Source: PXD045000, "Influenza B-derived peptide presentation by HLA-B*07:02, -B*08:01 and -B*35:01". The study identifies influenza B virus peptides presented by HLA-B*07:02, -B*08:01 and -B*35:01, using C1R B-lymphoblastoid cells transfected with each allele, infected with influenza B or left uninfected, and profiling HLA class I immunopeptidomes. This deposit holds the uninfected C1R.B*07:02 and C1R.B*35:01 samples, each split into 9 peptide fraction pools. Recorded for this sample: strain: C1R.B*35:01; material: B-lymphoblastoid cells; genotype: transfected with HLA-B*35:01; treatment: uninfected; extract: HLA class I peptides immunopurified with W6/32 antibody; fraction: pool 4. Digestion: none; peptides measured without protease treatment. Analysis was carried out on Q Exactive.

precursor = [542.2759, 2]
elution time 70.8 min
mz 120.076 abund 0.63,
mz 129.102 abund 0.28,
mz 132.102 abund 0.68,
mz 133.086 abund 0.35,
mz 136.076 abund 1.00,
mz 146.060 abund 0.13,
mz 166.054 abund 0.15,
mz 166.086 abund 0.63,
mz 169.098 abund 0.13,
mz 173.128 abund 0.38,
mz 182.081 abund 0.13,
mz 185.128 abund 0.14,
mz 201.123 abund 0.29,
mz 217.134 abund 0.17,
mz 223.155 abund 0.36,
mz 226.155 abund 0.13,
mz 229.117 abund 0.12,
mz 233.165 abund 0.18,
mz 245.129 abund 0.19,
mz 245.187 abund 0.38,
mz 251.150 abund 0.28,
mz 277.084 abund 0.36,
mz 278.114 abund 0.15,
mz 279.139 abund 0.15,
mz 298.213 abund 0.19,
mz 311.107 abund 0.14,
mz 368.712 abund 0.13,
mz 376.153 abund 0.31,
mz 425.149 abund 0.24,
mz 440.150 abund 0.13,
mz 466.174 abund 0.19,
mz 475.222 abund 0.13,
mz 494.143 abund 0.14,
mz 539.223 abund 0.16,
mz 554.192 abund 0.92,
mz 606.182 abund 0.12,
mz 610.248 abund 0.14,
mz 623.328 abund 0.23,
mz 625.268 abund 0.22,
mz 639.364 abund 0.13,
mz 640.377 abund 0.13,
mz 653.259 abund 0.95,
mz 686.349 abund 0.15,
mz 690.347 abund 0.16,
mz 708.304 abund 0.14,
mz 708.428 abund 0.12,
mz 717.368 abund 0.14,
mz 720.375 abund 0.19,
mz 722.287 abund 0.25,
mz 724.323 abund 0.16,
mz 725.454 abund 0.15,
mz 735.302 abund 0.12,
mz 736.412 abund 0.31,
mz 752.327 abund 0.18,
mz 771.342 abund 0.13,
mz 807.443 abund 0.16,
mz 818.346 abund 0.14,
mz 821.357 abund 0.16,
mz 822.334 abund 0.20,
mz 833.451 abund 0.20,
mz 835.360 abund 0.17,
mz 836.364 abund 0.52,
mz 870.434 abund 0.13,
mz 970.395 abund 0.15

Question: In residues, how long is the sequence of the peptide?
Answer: 9 amino acid residues.

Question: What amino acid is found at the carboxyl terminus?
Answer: It is leucine or isoleucine (L/I).

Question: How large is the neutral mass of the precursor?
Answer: Computed: 1082.537 Da. Method: (m/z − 1.00728) × 2.

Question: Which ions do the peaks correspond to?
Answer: 132.10 (y1), 245.19 (y2), 278.11 (b2), 425.15 (b3), 554.19 (b4), 653.26 (b5), 752.33 (b6), 735.30 (b6-NH3), 821.36 (b7-H2O), 822.33 (b7-NH3), 625.27 (a5), 376.15 (int. M(+15.99)EV), 440.15 (int. YM(+15.99)E), 475.22 (int. M(+15.99)EVV), 136.08 (imm(Y))

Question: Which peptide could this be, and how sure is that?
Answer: NYM(+15.99)EVVSLL (prob. 0.99)